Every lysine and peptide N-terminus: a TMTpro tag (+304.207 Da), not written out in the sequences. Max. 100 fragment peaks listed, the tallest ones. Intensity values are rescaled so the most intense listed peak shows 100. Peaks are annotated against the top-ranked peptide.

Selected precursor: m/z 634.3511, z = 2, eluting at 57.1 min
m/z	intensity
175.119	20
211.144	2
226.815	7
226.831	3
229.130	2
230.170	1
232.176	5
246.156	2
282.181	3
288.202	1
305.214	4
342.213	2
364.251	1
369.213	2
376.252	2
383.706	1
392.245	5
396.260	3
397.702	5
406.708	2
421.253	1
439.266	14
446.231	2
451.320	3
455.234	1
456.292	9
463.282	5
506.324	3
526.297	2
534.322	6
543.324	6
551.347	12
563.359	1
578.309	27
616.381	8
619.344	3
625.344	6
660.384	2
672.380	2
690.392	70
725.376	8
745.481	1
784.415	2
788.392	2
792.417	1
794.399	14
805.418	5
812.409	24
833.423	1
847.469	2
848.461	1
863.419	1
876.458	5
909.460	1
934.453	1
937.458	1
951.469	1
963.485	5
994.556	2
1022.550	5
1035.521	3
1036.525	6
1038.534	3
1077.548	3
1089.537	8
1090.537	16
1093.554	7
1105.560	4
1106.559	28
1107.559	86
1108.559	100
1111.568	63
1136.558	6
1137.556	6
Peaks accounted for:
ion	m/z
y1	175.119
y2	246.156
y4	456.292
y5	543.324
y6	690.392
y7	805.418
y8	876.458
b1	392.245
b2	463.282
b3	578.309
b4	725.376
b5	812.409
b6	909.460
b7	1022.550
y2-NH3	229.130
y3-NH3	342.213
y4-NH3	439.266
y5-NH3	526.297
y6-H2O	672.380
y7-NH3	788.392
b5-H2O	794.399
a1	364.251
a5	784.415
a7	994.556
prec-H2O++	625.344
int. PLA	282.181
int. SPLA	369.213
tag ion	305.214
Peptide: SADFSPLAR
Assignment confidence: near certain
Modifications: only the fixed ones
Chemical formula: C50[13C]7H91N13[15N]2O17
Error: -1.3 ppm
Intensity explained: 37%
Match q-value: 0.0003
Residues the ladder does not order: none

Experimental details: Protease used: trypsin. Instrument of acquisition: Orbitrap Fusion Lumos.